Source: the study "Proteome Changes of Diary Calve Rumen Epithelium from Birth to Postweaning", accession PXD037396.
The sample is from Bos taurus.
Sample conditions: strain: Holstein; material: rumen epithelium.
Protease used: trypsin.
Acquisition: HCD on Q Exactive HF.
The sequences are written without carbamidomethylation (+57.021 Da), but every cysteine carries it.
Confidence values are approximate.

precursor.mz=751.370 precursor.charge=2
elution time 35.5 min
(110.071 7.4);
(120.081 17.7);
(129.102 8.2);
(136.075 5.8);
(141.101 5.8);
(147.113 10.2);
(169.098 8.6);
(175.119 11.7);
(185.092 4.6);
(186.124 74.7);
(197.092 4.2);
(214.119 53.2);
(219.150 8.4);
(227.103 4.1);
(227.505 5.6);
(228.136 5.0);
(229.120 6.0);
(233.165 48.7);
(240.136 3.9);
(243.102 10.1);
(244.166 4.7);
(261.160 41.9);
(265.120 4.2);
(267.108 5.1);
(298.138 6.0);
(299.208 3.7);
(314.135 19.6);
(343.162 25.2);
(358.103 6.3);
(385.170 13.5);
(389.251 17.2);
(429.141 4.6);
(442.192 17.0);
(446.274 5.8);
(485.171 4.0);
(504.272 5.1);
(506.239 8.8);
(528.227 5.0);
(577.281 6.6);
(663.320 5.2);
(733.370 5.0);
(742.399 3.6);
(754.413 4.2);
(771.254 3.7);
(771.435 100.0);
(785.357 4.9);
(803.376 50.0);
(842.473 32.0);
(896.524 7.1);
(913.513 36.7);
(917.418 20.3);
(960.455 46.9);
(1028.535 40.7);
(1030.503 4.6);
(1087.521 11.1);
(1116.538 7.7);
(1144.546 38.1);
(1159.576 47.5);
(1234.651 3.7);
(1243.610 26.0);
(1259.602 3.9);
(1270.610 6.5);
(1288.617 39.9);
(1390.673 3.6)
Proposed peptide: NVEMDAAPAVDLTR
Posterior probability: 99%
Chemical formula: C62H104N18O23S
Matched intensity: 49%
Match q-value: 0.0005
Protein: KRT15 protein (KRT15, Q17QL7)
Organism: Bos taurus
Neutral mass: 1500.725 Da
Labelled peaks: 141.10: internal AP-CO; 169.10: internal AP; 175.12: y1; 186.12: a2; 197.09: b2-NH3; 214.12: b2; 229.12: internal VE; 240.14: internal AAP; 343.16: b3; 389.25: y3; 504.27: y4; 754.41: y7-NH3; 771.44: y7; 842.47: y8; 913.51: y9; 1028.54: y10; 1159.58: y11; 1270.61: y12-H2O; 1288.62: y12